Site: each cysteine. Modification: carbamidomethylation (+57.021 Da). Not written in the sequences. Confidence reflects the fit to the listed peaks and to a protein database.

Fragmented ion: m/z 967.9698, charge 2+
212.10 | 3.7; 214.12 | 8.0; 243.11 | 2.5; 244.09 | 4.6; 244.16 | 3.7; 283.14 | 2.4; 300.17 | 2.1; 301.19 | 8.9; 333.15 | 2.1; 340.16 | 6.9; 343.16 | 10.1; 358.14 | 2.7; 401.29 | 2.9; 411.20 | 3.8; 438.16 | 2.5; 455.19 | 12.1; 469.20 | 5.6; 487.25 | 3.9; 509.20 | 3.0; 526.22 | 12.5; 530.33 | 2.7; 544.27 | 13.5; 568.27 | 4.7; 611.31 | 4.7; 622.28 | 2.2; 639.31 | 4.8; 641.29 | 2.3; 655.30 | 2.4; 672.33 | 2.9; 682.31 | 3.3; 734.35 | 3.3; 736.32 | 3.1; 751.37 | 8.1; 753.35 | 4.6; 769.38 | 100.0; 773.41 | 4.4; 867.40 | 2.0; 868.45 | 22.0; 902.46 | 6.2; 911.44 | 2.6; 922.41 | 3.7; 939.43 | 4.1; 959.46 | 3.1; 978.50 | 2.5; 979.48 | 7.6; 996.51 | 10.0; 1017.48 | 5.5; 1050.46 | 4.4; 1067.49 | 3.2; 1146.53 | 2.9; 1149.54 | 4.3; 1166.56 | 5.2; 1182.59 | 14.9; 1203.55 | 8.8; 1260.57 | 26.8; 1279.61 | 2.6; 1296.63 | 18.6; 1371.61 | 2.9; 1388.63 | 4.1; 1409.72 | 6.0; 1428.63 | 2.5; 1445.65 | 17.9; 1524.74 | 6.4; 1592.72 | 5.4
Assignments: y2 = 244.16, y3 = 301.19, y5 = 487.25, y6 = 544.27, y7 = 672.33, y8 = 769.38, y9 = 868.45, y10 = 996.51, y11 = 1182.59, y12 = 1296.63, y13 = 1409.72, y14 = 1524.74, b3 = 283.14, b4 = 411.20, b5 = 526.22, b6 = 639.31, b7 = 753.35, b8 = 939.43, b9 = 1067.49, b10 = 1166.56, y7-17 = 655.30, y8-18 = 751.37, y10-18 = 978.50, y10-17 = 979.48, y12-17 = 1279.61, b5-17 = 509.20, b6-17 = 622.28, b7-17 = 736.32, b8-17 = 922.41, b9-17 = 1050.46, b10-17 = 1149.54, a6 = 611.31, a8 = 911.44, parent-17(2+) = 959.46, int. PN = 212.10, int. NQ = 243.11, int. QD = 244.09, int. PNQ = 340.16, int. DIN = 343.16, int. NQD = 358.14, int. PNQD = 455.19, int. PQGGE = 469.20, int. PNQDI = 568.27, int. PNQDIN = 682.31
Leading candidate: APNQDINWQVPQGGEGPK (99%)
Modified residues: none
Calculated mass: 1933.9282 Da
Intensity explained: 76%
Bonds covered: 13 of 17
Source protein: Electron transfer flavoprotein-ubiquinone oxidoreductase (CTHT_0042730, G0SAL7)
Taxon: Chaetomium thermophilum
Observed mass: 1933.925 Da

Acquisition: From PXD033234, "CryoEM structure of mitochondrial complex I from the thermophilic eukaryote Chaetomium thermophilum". Sample origin: Thermochaetoides thermophila. Mitochondrial complex I was purified from the thermophilic fungus Chaetomium thermophilum for a cryo-EM structure study. A single proteomic run checks the protein composition of the purified complex. The digestion used trypsin. The instrument was Orbitrap Fusion Lumos, and the fragmentation method was HCD.